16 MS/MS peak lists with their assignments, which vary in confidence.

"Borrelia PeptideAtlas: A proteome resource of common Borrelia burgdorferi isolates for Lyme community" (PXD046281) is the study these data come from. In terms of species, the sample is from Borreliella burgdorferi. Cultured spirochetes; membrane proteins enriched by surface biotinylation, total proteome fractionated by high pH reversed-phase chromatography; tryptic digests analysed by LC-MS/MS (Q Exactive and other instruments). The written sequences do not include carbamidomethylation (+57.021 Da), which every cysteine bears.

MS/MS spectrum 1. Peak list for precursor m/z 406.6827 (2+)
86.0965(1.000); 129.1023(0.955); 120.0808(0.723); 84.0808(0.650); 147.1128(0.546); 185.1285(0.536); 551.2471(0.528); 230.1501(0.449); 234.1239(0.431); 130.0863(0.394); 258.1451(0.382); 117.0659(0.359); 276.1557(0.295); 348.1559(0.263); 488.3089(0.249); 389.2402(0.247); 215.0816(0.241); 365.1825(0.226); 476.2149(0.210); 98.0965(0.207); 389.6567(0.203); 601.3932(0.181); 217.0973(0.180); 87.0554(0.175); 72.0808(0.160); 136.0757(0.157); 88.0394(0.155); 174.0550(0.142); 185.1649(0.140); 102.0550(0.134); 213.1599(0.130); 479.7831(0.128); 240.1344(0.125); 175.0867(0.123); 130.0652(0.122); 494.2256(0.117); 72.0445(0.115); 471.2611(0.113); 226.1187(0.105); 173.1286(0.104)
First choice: NFADAM[Oxidation]K (confidence 99%)
Formula: C34H53N9O12S; Explained intensity: 47%; Backbone bonds with an ion: 3 of 6
Fragment annotation: 84.0808: immonium K-NH3; 87.0554: a1; 88.0394: immonium D; 120.0808: immonium F; 129.1023: y1-H2O; 130.0863: y1-NH3; 147.1128: y1; 230.1501: y2-CH4SO; 234.1239: a2; 348.1559: y3-NH3; 365.1825: y3; 551.2471: y5

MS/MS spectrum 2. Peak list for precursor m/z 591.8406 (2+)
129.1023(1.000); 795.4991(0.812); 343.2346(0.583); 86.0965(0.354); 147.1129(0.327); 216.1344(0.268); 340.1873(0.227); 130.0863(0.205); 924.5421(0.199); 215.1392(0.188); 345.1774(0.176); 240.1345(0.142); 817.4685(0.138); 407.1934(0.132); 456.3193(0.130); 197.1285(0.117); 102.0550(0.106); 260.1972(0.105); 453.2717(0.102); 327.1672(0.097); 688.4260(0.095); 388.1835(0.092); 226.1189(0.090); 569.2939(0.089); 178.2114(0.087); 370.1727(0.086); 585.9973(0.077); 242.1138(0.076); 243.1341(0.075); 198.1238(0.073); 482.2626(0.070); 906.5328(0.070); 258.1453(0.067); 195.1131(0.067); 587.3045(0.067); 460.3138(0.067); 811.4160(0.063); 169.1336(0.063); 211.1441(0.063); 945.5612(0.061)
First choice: [Acetyl]-SKEPLEIPVK selected as M+1 (confidence 90%)
Formula: C54H92N12O17; Explained intensity: 70%; Backbone bonds with an ion: 5 of 9
Fragment annotation: 86.0965: immonium L/I; 102.0550: a1; 129.1023: y1-H2O; 130.0863: y1-NH3; 147.1129: y1; 169.1336: int. PV-CO; 197.1285: int. PV; 211.1441: int. PL; 215.1392: int. LE-CO; 240.1345: b2-H2O; 243.1341: int. LE; 258.1453: b2; 340.1873: int. EPL; 343.2346: y3; 453.2717: int. PLEI; 456.3193: y4; 795.4991: y7; 906.5328: y8-H2O; 924.5421: y8

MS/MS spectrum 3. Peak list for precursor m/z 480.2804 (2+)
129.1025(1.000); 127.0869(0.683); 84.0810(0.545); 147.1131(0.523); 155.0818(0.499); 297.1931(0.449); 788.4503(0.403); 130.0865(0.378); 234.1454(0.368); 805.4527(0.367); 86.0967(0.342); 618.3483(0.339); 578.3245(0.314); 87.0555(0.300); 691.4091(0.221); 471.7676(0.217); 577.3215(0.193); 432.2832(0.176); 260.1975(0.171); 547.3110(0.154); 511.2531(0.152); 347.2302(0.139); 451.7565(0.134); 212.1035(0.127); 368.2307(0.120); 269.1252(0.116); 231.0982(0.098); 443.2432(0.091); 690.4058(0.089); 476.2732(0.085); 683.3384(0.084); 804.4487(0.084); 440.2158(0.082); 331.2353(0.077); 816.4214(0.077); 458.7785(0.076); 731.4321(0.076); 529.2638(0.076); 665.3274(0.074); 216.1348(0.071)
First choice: no reliable match

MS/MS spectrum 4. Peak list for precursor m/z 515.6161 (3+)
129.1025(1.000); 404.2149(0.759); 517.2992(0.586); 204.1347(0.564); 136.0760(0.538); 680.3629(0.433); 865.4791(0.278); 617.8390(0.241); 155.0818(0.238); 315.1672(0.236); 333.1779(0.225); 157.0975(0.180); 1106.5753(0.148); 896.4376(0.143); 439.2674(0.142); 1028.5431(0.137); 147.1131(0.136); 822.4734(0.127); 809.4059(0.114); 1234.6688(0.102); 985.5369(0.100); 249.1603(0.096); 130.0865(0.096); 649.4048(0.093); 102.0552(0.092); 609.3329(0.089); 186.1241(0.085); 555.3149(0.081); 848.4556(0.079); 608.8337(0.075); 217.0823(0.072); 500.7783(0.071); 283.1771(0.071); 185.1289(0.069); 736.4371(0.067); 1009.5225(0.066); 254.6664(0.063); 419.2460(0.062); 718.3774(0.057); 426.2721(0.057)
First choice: no confident match

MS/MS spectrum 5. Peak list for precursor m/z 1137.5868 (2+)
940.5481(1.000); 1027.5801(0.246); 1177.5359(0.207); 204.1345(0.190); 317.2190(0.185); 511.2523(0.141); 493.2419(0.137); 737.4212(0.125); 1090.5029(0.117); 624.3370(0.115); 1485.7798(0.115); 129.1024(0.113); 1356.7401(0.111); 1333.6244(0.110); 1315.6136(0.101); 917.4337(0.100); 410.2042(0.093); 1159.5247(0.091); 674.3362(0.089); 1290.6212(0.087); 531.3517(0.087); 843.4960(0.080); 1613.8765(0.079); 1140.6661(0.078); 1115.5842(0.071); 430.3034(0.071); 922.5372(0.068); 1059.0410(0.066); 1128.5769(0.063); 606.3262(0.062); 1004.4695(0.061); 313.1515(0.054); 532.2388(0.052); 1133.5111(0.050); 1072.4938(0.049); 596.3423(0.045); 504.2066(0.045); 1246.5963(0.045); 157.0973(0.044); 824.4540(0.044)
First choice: unknown

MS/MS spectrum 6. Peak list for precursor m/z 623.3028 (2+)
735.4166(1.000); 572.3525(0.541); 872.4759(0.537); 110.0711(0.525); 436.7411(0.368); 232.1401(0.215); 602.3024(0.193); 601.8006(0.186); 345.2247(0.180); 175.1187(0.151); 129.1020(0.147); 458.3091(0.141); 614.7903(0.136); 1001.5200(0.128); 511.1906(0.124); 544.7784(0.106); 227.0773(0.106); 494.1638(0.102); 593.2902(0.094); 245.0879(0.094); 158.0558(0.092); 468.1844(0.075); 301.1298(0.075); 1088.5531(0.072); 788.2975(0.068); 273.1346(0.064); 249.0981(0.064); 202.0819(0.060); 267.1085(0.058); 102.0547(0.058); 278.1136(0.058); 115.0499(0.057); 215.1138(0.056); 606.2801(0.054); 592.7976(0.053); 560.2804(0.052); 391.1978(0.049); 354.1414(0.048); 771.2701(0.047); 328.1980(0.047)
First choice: [Acetyl]-N[Deamidated]SEHYNIIGR (confidence 85%) / [Acetyl]-NSEHYNIIGR selected as M+1 (confidence 5%)
Formula: C53H80N16O19; Explained intensity: 74%; Backbone bonds with an ion: 9 of 9
Fragment annotation, assuming the first: 102.0547: immonium E; 110.0711: immonium H; 175.1187: y1; 215.1138: y2-NH3; 232.1401: y2; 249.0981: int. EH-H2O; 267.1085: int. EH; 273.1346: int. HY-CO; 278.1136: int. YN; 301.1298: int. HY; 328.1980: y3-NH3; 345.2247: y3; 354.1414: int. SEH; 391.1978: int. YNI; 436.7411: y7++; 458.3091: y4; 544.7784: y9++; 572.3525: y5; 614.7903: parent-NH3++; 735.4166: y6; 872.4759: y7; 1001.5200: y8; 1088.5531: y9

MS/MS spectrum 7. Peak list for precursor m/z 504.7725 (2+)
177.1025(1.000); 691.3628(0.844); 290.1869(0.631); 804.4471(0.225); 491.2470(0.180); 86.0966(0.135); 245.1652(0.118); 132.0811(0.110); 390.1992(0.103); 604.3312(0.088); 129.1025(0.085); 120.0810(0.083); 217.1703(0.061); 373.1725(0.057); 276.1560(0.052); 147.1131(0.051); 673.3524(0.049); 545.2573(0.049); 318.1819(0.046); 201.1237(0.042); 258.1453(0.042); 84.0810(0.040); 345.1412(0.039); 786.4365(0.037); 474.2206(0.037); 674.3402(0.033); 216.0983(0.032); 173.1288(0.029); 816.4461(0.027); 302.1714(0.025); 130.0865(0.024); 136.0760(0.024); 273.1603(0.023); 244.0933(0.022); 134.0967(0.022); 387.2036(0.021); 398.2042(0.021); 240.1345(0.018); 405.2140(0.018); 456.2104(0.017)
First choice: unknown

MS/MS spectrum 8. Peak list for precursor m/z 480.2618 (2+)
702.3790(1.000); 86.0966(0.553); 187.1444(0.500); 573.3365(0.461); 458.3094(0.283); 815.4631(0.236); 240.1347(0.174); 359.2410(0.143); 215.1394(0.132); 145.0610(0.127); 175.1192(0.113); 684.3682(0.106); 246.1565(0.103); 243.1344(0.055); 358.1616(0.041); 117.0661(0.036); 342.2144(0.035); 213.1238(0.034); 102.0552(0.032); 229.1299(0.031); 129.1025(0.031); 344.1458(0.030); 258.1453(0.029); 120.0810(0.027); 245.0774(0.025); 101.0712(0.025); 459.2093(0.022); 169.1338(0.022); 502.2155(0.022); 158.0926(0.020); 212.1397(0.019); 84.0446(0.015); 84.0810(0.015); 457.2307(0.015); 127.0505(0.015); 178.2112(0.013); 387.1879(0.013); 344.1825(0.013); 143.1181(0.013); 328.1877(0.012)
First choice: [Acetyl]-TIEDVLAR selected as M+1 (confidence 90%)
Formula: C41H71N11O15; Explained intensity: 75%; Backbone bonds with an ion: 7 of 7
Fragment annotation: 84.0446: immonium E-H2O; 86.0966: immonium L/I; 102.0552: immonium E; 158.0926: y1-NH3; 175.1192: y1; 215.1394: int. IE-CO; 229.1299: y2-NH3; 243.1344: int. IE; 245.0774: int. ED; 246.1565: y2; 328.1877: int. DVL; 342.2144: y3-NH3; 344.1458: int. EDV; 358.1616: int. IED; 359.2410: y3; 457.2307: int. IEDV; 458.3094: y4; 573.3365: y5; 684.3682: y6-H2O; 702.3790: y6; 815.4631: y7

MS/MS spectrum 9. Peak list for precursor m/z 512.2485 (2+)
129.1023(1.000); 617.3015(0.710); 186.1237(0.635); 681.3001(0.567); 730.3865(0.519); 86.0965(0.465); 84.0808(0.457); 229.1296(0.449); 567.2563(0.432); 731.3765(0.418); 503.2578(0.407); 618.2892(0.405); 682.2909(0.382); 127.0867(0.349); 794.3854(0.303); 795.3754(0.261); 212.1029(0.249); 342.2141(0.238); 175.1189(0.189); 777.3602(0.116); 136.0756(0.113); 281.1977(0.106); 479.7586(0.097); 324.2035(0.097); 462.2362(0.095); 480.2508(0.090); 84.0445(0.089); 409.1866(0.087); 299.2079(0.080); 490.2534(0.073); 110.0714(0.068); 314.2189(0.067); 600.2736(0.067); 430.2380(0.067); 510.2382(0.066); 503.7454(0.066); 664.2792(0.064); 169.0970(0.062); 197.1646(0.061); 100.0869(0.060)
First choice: unassigned

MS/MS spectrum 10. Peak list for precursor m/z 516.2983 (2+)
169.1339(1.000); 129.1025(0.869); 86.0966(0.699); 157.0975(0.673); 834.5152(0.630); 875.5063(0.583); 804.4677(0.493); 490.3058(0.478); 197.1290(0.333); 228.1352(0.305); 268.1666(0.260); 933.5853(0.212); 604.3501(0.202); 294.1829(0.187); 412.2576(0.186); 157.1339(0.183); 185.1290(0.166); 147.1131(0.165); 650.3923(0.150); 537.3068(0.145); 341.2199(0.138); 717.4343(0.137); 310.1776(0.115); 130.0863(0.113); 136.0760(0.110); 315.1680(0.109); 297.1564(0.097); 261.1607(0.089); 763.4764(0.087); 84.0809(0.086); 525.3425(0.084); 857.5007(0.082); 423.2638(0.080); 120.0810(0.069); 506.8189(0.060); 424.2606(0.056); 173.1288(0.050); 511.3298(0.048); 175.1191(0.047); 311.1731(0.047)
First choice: [Acetyl]-LASLNPVFK selected as M+1 (confidence 90%)
Formula: C49H79N11O13; Explained intensity: 46%; Backbone bonds with an ion: 7 of 8
Fragment annotation: 84.0809: immonium K-NH3; 86.0966: immonium L/I; 120.0810: immonium F; 129.1025: y1-H2O; 130.0863: y1-NH3; 147.1131: y1; 294.1829: y2; 297.1564: int. SLN-H2O; 311.1731: int. NPV; 315.1680: int. SLN; 424.2606: int. LNPV; 490.3058: y4; 604.3501: y5; 717.4343: y6; 804.4677: y7; 857.5007: y8-H2O; 875.5063: y8

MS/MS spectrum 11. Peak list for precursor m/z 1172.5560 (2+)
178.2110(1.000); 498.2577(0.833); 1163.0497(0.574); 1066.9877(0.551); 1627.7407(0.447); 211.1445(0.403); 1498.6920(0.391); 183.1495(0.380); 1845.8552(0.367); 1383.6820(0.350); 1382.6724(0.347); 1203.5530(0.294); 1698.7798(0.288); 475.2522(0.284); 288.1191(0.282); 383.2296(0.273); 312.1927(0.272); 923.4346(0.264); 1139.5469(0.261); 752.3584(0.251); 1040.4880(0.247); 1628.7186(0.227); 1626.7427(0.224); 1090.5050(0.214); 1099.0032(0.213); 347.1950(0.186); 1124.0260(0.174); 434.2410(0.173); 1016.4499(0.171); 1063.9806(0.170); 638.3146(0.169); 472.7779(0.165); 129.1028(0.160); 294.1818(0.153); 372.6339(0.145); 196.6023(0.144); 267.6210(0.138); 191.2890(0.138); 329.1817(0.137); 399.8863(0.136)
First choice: PLTADFAEDKDVCKNYQEAK selected as M+2 (confidence 98%)
Formula: C101H156N26O36S; Explained intensity: 58%; Backbone bonds with an ion: 12 of 19
Fragment annotation: 129.1028: y1-H2O; 183.1495: a2; 211.1445: b2; 288.1191: int. TAD; 294.1818: b3-H2O; 312.1927: b3; 329.1817: y3-H2O; 347.1950: y3; 383.2296: b4; 475.2522: y4; 498.2577: b5; 638.3146: y5; 752.3584: y6; 1040.4880: y8; 1139.5469: y9; 1163.0497: parent-NH3++; 1203.5530: b11; 1382.6724: y11; 1383.6820: y11 isotope; 1626.7427: y13; 1627.7407: y13 isotope; 1628.7186: y13 2nd isotope

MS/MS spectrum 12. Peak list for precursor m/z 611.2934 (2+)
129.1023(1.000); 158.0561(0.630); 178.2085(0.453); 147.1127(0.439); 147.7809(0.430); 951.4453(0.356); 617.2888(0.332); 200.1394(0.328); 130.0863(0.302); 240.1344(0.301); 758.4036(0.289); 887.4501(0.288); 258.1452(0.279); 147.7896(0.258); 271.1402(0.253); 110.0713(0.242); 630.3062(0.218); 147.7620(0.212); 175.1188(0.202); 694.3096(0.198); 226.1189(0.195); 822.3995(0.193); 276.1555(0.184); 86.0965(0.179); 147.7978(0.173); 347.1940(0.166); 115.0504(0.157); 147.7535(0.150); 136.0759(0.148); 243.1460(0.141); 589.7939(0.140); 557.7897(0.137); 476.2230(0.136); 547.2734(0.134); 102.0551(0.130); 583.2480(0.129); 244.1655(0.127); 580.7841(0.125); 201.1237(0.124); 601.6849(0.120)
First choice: [Acetyl]-NIEKM[Oxidation]EAAEK selected as M+1 (confidence 80%) / [Acetyl]-N[Deamidated]IEKM[Oxidation]EAAEK (confidence 10%)
Fragment annotation, assuming the first: 86.0965: immonium L/I; 102.0551: immonium E; 129.1023: y1-H2O; 130.0863: y1-NH3; 147.1127: y1; 258.1452: y2-H2O; 276.1555: y2; 347.1940: y3; 476.2230: y8++; 547.2734: y5; 630.3062: y6-CH4SO; 694.3096: y6; 758.4036: y7-CH4SO; 822.3995: y7; 887.4501: y8-CH4SO; 951.4453: y8

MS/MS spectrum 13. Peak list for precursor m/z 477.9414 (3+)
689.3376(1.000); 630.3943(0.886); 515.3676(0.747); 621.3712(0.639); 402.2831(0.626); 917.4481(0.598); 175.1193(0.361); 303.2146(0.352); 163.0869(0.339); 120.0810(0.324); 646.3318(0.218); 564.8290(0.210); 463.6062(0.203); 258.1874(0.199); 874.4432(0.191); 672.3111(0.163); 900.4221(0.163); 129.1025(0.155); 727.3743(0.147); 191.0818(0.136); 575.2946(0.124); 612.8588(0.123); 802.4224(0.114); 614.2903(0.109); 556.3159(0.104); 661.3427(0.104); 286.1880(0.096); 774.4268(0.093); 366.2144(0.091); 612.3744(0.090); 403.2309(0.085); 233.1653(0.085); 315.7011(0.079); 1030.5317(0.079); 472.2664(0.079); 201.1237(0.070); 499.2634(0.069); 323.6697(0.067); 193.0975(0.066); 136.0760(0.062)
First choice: [Acetyl]-FIRDNLDLVKR selected as M+1 (confidence 65%) / [Acetyl]-FIRDN[Deamidated]LDLVKR (confidence 25%)
Fragment annotation, assuming the first: 120.0810: immonium F; 175.1193: y1; 258.1874: y4++; 286.1880: y2-NH3; 303.2146: y2; 315.7011: y5++; 402.2831: y3; 499.2634: int. IRDN; 515.3676: y4; 556.3159: y9-NH3++; 564.8290: y9++; 612.8588: y10-NH3++; 621.3712: y10++; 630.3943: y5

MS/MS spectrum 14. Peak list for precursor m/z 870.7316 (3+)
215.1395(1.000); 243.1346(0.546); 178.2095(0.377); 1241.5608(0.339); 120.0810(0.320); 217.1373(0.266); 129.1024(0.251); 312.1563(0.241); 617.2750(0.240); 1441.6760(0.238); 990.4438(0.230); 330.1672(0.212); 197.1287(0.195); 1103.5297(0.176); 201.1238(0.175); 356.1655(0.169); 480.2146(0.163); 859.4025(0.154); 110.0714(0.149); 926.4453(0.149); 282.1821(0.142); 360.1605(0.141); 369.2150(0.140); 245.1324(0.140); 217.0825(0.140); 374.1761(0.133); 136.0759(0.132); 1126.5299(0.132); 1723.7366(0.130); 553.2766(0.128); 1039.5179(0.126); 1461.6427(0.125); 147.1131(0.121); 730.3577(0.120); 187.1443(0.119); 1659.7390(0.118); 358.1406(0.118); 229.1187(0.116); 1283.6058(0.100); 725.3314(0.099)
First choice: unidentified

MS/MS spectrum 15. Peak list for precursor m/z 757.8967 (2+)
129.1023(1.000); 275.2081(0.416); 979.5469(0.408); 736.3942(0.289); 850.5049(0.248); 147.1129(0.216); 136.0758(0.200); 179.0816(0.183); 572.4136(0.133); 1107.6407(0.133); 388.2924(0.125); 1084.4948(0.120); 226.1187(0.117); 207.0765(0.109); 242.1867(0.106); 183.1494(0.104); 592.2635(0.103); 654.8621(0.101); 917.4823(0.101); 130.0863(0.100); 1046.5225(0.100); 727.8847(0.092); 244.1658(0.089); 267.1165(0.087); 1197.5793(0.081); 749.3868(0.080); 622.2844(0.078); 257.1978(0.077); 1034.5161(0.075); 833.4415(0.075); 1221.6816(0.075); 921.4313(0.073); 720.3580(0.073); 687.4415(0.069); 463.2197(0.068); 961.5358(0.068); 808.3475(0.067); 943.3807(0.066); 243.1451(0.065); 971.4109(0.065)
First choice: [Acetyl]-YSNKEYDALIKK selected as M+1 (confidence 90%)
Formula: C69H108N16O22; Explained intensity: 59%; Backbone bonds with an ion: 10 of 11
Fragment annotation: 129.1023: y1-H2O; 130.0863: y1-NH3; 136.0758: immonium Y; 147.1129: y1; 257.1978: y2-H2O; 275.2081: y2; 388.2924: y3; 463.2197: int. YDAL; 572.4136: y5; 654.8621: y11++; 687.4415: y6; 850.5049: y7; 961.5358: y8-H2O; 979.5469: y8; 1107.6407: y9; 1221.6816: y10

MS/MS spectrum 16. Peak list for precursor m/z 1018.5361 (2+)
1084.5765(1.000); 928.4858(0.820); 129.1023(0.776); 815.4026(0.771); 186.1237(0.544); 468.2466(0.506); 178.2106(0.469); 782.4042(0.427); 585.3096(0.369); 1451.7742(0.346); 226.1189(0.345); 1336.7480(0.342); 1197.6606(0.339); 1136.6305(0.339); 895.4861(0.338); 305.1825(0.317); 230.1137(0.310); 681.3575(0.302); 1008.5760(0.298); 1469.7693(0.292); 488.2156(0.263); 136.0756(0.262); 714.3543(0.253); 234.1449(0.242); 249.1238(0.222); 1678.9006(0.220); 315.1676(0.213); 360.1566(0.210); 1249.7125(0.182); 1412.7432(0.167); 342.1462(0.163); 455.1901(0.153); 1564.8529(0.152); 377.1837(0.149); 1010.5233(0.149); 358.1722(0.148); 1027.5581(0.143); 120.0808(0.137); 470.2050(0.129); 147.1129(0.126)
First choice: [Acetyl]-EGKNLDSLQLLTNVYASK selected as M+1 (confidence 55%) / [Acetyl]-EGKN[Deamidated]LDSLQLLTNVYASK (confidence 45%)
Fragment annotation, assuming the first: 129.1023: y1-H2O; 136.0756: immonium Y; 147.1129: y1; 234.1449: y2; 305.1825: y3; 315.1676: int. TNV; 377.1837: int. NVY; 468.2466: y4; 681.3575: y6; 782.4042: y7; 895.4861: y8; 1008.5760: y9; 1136.6305: y10; 1249.7125: y11; 1336.7480: y12; 1451.7742: y13; 1564.8529: y14; 1678.9006: y15